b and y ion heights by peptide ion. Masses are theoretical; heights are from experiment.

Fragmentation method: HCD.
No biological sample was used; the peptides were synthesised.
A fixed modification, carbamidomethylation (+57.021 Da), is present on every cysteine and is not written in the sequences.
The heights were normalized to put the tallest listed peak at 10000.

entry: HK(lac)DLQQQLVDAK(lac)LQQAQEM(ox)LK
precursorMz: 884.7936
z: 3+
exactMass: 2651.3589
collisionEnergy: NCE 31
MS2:
  mz[147.113] = 9302 [y1]
  mz[260.197] = 6123 [y2]
  mz[338.182] = 8311 [b2]
  mz[347.680] = 1378 [b5(2+)]
  mz[368.189] = 164 [y6(2+)]
  mz[407.232] = 1741 [y3]
  mz[411.709] = 1885 [b6(2+)]
  mz[453.209] = 4348 [b3]
  mz[475.738] = 1969 [b7(2+)]
  mz[532.280] = 1710 [b8(2+)]
  mz[536.275] = 6157 [y4]
  mz[566.293] = 7148 [b4]
  mz[664.333] = 2644 [y5]
  mz[694.352] = 3486 [b5]
  mz[735.371] = 4082 [y6]
  mz[795.414] = 611 [y13(2+)]
  mz[822.410] = 4180 [b6]
  mz[831.446] = 232 [b13(2+)]
  mz[851.956] = 984 [y14(2+)]
  mz[863.429] = 10000 [y7]
  mz[895.476] = 1207 [b14(2+)]
  mz[950.469] = 3088 [b7]
  mz[959.505] = 1213 [b15(2+)]
  mz[991.488] = 2484 [y8]
  mz[1063.553] = 2817 [b8]
  mz[1104.572] = 2668 [y9]
  mz[1162.621] = 5791 [b9]
  mz[1253.634] = 173 [b20(2+)]
  mz[1277.648] = 1652 [b10]
  mz[1304.688] = 2418 [y10]
  mz[1348.686] = 1915 [b11]
  mz[1375.725] = 511 [y11]
  mz[1548.802] = 929 [b12]
  mz[1589.820] = 1624 [y13]

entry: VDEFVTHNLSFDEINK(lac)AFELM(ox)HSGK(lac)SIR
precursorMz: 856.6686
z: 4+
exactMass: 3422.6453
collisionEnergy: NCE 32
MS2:
  mz[175.119] = 9458 [y1]
  mz[215.103] = 3208 [b2]
  mz[288.203] = 1437 [y2]
  mz[344.145] = 2759 [b3]
  mz[375.235] = 4507 [y3]
  mz[491.214] = 882 [b4]
  mz[528.261] = 3940 [b9(2+)]
  mz[558.795] = 795 [y9(2+)]
  mz[623.316] = 10000 [y10(2+)]
  mz[632.373] = 3953 [y5]
  mz[696.851] = 4448 [y11(2+)]
  mz[702.825] = 2067 [b12(2+)]
  mz[719.405] = 4688 [y6]
  mz[732.369] = 6274 [y12(2+)]
  mz[761.376] = 4800 [y18(3+)]
  mz[767.346] = 2715 [b13(2+)]
  mz[770.030] = 3254 [b19(3+)]
  mz[828.389] = 1876 [b7]
  mz[832.427] = 6631 [y13(2+)]
  mz[856.737] = 3245 [b21(3+)]
  mz[902.423] = 2700 [b22(3+)]
  mz[942.432] = 3206 [b8]
  mz[1003.499] = 2522 [y8]
  mz[1010.512] = 7183 [y16(2+)]
  mz[1017.146] = 2426 [b25(3+)]
  mz[1027.510] = 753 [y25(3+)]
  mz[1055.516] = 1729 [b9]
  mz[1070.524] = 1727 [y26(3+)]
  mz[1116.583] = 2085 [y9]
  mz[1142.548] = 4819 [b10]
  mz[1185.076] = 1907 [y19(2+)]
  mz[1245.626] = 4644 [y10]
  mz[1367.169] = 835 [y22(2+)]
  mz[1396.647] = 1752 [b23(2+)]
  mz[1404.643] = 2913 [b12]
  mz[1463.731] = 1154 [y12]
  mz[1777.890] = 880 [y14]

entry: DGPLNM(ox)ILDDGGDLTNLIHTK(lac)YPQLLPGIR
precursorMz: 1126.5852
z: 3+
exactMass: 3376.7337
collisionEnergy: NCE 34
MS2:
  mz[175.119] = 2644 [y1]
  mz[270.108] = 4670 [b3]
  mz[345.224] = 562 [y3]
  mz[383.193] = 822 [b4]
  mz[442.277] = 8999 [y4]
  mz[497.235] = 513 [b5]
  mz[555.361] = 2115 [y5]
  mz[644.271] = 2034 [b6]
  mz[668.445] = 474 [y6]
  mz[747.925] = 1899 [y12(2+)]
  mz[861.009] = 575 [y14(2+)]
  mz[870.439] = 588 [b8]
  mz[893.557] = 9824 [y8]
  mz[968.554] = 793 [y16(2+)]
  mz[1025.096] = 1171 [y17(2+)]
  mz[1056.620] = 5498 [y9]
  mz[1111.121] = 525 [y19(2+)]
  mz[1139.631] = 2131 [y20(2+)]
  mz[1197.145] = 2197 [y21(2+)]
  mz[1254.658] = 2083 [y22(2+)]
  mz[1256.736] = 4238 [y10]
  mz[1311.200] = 2280 [y23(2+)]
  mz[1357.784] = 8188 [y11]
  mz[1367.742] = 1682 [y24(2+)]
  mz[1494.843] = 10000 [y12]
  mz[1607.927] = 2593 [y13]
  mz[1721.011] = 504 [y14]
  mz[1835.054] = 611 [y15]
  mz[1936.101] = 585 [y16]

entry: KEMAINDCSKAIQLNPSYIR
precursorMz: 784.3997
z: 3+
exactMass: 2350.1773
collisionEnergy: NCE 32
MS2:
  mz[175.119] = 10000 [y1]
  mz[258.145] = 1490 [b2]
  mz[288.203] = 2334 [y2]
  mz[318.179] = 138 [y5(2+)]
  mz[375.201] = 1097 [y6(2+)]
  mz[389.185] = 622 [b3]
  mz[451.266] = 84 [y3]
  mz[525.223] = 1683 [b9(2+)]
  mz[589.271] = 154 [b10(2+)]
  mz[635.351] = 4939 [y5]
  mz[687.349] = 217 [b6]
  mz[745.361] = 665 [b13(2+)]
  mz[749.394] = 5005 [y6]
  mz[775.411] = 376 [y13(2+)]
  mz[802.376] = 1796 [b7]
  mz[858.924] = 832 [b15(2+)]
  mz[862.478] = 4883 [y7]
  mz[946.488] = 941 [y16(2+)]
  mz[990.537] = 4521 [y8]
  mz[1103.621] = 2208 [y9]
  mz[1174.658] = 1259 [y10]

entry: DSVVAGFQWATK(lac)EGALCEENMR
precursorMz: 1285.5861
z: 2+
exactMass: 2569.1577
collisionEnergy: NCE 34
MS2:
  mz[175.119] = 10000 [y1]
  mz[203.066] = 2019 [b2]
  mz[302.135] = 9683 [b3]
  mz[306.159] = 3005 [y2]
  mz[401.203] = 4827 [b4]
  mz[420.202] = 5591 [y3]
  mz[472.240] = 1578 [b5]
  mz[529.262] = 2720 [b6]
  mz[549.245] = 4207 [y4]
  mz[678.288] = 2402 [y5]
  mz[1079.461] = 2996 [y9]

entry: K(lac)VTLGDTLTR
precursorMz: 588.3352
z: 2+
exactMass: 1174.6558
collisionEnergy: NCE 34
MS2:
  mz[175.119] = 844 [y1]
  mz[276.167] = 142 [y2]
  mz[300.192] = 1202 [b2]
  mz[389.251] = 121 [y3]
  mz[401.239] = 1454 [b3]
  mz[490.298] = 1880 [y4]
  mz[605.325] = 319 [y5]
  mz[662.347] = 2866 [y6]
  mz[775.431] = 1981 [y7]
  mz[876.479] = 10000 [y8]
  mz[975.547] = 1445 [y9]

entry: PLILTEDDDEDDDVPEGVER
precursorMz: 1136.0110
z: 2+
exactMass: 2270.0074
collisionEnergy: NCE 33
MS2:
  mz[175.119] = 1069 [y1]
  mz[211.144] = 10000 [b2]
  mz[304.162] = 523 [y2]
  mz[324.228] = 5869 [b3]
  mz[403.230] = 181 [y3]
  mz[437.312] = 946 [b4]
  mz[460.251] = 2020 [y4]
  mz[538.360] = 303 [b5]
  mz[589.294] = 325 [y5]
  mz[667.403] = 155 [b6]
  mz[686.347] = 7192 [y6]
  mz[782.429] = 298 [b7]
  mz[785.415] = 3708 [y7]
  mz[897.456] = 117 [b8]
  mz[900.442] = 1423 [y8]
  mz[1012.483] = 209 [b9]
  mz[1015.469] = 1429 [y9]
  mz[1130.496] = 791 [y10]
  mz[1256.553] = 102 [b11]
  mz[1259.539] = 1073 [y11]
  mz[1374.566] = 970 [y12]
  mz[1486.607] = 268 [b13]
  mz[1489.593] = 1162 [y13]
  mz[1604.619] = 1240 [y14]
  mz[1733.662] = 1047 [y15]
  mz[1834.710] = 1437 [y16]
  mz[1947.794] = 837 [y17]

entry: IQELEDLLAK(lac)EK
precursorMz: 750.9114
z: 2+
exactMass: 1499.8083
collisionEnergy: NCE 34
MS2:
  mz[147.113] = 765 [y1]
  mz[242.150] = 10000 [b2]
  mz[276.155] = 1847 [y2]
  mz[371.193] = 6772 [b3]
  mz[476.271] = 7524 [y3]
  mz[484.277] = 688 [b4]
  mz[547.309] = 8081 [y4]
  mz[660.393] = 4617 [y5]
  mz[694.369] = 134 [y11(2+)]
  mz[728.346] = 508 [b6]
  mz[773.477] = 3818 [y6]
  mz[841.430] = 294 [b7]
  mz[888.504] = 5366 [y7]
  mz[1017.546] = 5947 [y8]
  mz[1130.630] = 5742 [y9]
  mz[1259.673] = 8970 [y10]
  mz[1387.731] = 332 [y11]

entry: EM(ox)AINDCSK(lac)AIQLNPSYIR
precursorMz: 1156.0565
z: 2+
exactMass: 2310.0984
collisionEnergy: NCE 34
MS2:
  mz[175.119] = 4580 [y1]
  mz[277.085] = 2045 [b2]
  mz[288.203] = 1125 [y2]
  mz[348.122] = 3936 [b3]
  mz[451.266] = 430 [y3]
  mz[461.206] = 883 [b4]
  mz[538.298] = 749 [y4]
  mz[635.351] = 10000 [y5]
  mz[749.394] = 7197 [y6]
  mz[862.478] = 3918 [y7]
  mz[990.537] = 8745 [y8]
  mz[1103.621] = 4490 [y9]
  mz[1174.658] = 5391 [y10]
  mz[1374.774] = 2556 [y11]
  mz[1461.806] = 2920 [y12]

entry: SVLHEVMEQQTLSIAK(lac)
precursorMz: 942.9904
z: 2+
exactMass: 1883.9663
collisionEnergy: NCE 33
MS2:
  mz[110.071] = 8555 [H immonium]
  mz[187.108] = 3352 [b2]
  mz[437.251] = 6436 [b4]
  mz[566.293] = 10000 [b5]
  mz[665.362] = 6787 [b6]
  mz[793.398] = 3711 [y13(2+)]
  mz[796.402] = 2812 [b7]
  mz[1089.579] = 2803 [y9]
  mz[1220.619] = 6553 [y10]
  mz[1319.688] = 7324 [y11]
  mz[1448.730] = 4924 [y12]
  mz[1585.789] = 1098 [y13]

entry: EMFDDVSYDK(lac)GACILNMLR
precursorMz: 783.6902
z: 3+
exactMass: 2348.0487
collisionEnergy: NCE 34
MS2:
  mz[175.119] = 9565 [y1]
  mz[261.090] = 1338 [b2]
  mz[288.203] = 2493 [y2]
  mz[419.243] = 1615 [y3]
  mz[533.286] = 5317 [y4]
  mz[638.213] = 1420 [b5]
  mz[646.370] = 10000 [y5]
  mz[759.455] = 5933 [y6]
  mz[1047.544] = 4004 [y9]